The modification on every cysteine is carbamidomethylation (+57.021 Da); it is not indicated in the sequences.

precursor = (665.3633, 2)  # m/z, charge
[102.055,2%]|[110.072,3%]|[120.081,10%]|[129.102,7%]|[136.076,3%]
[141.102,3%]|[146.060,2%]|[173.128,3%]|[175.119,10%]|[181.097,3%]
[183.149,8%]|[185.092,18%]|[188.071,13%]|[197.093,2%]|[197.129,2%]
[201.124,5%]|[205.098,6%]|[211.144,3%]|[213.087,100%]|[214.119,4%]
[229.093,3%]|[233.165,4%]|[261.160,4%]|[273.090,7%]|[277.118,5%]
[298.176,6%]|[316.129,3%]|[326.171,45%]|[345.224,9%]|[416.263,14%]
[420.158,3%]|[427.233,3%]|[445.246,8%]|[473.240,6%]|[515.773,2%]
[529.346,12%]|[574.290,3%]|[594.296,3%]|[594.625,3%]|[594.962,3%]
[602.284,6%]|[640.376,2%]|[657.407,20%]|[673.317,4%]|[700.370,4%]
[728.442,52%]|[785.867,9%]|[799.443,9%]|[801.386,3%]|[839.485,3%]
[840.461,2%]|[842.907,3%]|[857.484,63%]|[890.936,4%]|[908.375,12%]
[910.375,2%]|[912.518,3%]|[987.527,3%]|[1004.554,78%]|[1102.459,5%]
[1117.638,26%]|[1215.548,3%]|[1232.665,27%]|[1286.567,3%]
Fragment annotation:
- 175.119: y1 +R
- 345.224: y3 +GL
- 416.263: y4 +A
- 529.346: y5 +I
- 657.407: y6 +Q
- 728.442: y7 +A
- 857.484: y8 +E
- 1004.554: y9 +F
- 1117.638: y10 +I
- 1232.665: y11 +D
- 213.087: b2 +PD
- 326.171: b3 +I
- 473.240: b4 +F
- 602.284: b5 +E
- 673.317: b6 +A
- 801.386: b7 +Q
- 640.376: y6-NH3
- 840.461: y8-NH3
- 987.527: y9-NH3
- 185.092: a2
- 298.176: a3
- 445.246: a4
- 574.290: a5
- 233.165: IF-CO internal
- 261.160: IF internal
- 277.118: FE internal
- 102.055: imm E
- 120.081: imm F
Best hit: PDIFEAQIAGLR (99%)
Elemental formula: C60H96N16O18
Intensity explained: 77%
Neutral mass: 1328.712 Da

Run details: The sample is from Homo sapiens. Conditions of this sample: strain: HCC1937; material: cells; extract: HLA class I bound peptides (immunoprecipitation); method: Q Exactive. The data were collected using HCD fragmentation.